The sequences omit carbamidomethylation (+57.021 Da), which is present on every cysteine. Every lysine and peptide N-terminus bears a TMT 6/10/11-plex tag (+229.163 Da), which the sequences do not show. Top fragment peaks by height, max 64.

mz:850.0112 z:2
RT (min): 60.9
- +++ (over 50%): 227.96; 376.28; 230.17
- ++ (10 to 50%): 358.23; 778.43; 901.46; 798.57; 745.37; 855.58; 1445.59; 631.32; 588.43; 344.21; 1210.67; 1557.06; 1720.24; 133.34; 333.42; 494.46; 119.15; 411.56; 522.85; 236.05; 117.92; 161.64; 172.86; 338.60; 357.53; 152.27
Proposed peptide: QTGDNVGPIVIK
Est. probability: 99%
Molecular formula: C70[13C]8H133N17[15N]2O22
Theoretical neutral mass: 1698.0082 Da
Intensity explained: 45%
Source protein: CDGSH iron-sulfur domain protein (Cisd, Q9VAM6)
Protein positions: 121-132
Organism: Drosophila melanogaster
Precursor neutral mass: 1698.008 Da
Annotated peaks: 230.17 [intact tag], 358.23 [b1], 376.28 [y1], 588.43 [y3], 631.32 [b4], 745.37 [b5], 798.57 [y5], 855.58 [y6], 901.46 [b7], 1210.67 [b10]

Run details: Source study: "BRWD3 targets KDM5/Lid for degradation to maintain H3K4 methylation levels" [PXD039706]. In terms of species, the sample is from Drosophila melanogaster. The sample: material: embryos; time: 18-24 h after egg laying; extract: anti-HA immunoprecipitation; mixed conditions: BRWD3-HA IP and Oregon-R control IP, 3 replicates each. Enzymatic digestion was performed using trypsin. Spectra were acquired by HCD fragmentation; the instrument was Orbitrap Fusion.